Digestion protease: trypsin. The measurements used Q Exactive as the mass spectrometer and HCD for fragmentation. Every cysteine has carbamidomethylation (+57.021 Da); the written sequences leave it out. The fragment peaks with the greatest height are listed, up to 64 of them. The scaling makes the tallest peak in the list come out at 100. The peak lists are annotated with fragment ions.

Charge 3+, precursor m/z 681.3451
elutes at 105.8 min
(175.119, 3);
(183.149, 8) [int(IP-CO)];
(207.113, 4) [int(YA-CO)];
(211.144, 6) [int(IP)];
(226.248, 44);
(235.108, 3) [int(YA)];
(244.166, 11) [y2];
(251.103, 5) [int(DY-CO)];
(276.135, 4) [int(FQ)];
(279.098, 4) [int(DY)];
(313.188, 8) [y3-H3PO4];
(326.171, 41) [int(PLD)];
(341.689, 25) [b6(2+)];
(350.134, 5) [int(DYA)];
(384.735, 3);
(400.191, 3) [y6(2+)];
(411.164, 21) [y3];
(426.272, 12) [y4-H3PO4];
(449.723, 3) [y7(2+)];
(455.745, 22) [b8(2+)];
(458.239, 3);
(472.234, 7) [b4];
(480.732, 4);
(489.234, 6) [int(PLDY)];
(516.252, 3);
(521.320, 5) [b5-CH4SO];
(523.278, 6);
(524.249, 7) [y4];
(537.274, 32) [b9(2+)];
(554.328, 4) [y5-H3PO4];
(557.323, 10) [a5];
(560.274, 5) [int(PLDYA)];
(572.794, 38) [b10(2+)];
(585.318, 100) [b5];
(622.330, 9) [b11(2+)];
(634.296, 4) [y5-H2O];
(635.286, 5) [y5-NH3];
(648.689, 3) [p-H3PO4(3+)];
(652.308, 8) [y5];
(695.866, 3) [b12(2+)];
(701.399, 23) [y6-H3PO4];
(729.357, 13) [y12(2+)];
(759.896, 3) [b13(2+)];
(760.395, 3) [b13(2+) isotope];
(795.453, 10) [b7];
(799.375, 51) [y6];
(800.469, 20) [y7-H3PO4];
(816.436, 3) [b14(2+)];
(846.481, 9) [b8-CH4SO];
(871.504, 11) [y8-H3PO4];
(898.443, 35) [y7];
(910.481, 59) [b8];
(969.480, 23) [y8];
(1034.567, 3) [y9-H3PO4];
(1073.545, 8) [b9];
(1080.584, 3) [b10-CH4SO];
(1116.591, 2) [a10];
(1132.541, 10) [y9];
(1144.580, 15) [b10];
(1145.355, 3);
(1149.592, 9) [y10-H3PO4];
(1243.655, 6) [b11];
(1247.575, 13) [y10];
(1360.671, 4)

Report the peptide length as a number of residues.
Its length is 17 residues.

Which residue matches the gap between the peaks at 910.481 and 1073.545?
The interval measures 163.064 and matches tyrosine (Y), residue mass 163.063.

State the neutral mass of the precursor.
Computed: 2041.013 Da. Method: (m/z − 1.00728) × 3.

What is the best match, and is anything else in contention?
M[+15.9949]RPAIPLDYAVFQLS[+79.9663]PK
Conf.: 99%

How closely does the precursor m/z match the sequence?
Referenced to the computed m/z of 681.3442, the error is +1.3 ppm.

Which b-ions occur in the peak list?
b4, b5, b6, b7, b8, b9, b10, b11, b12, b13 and b14.

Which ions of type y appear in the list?
y2, y3, y4, y5, y6, y7, y8, y9, y10 and y12.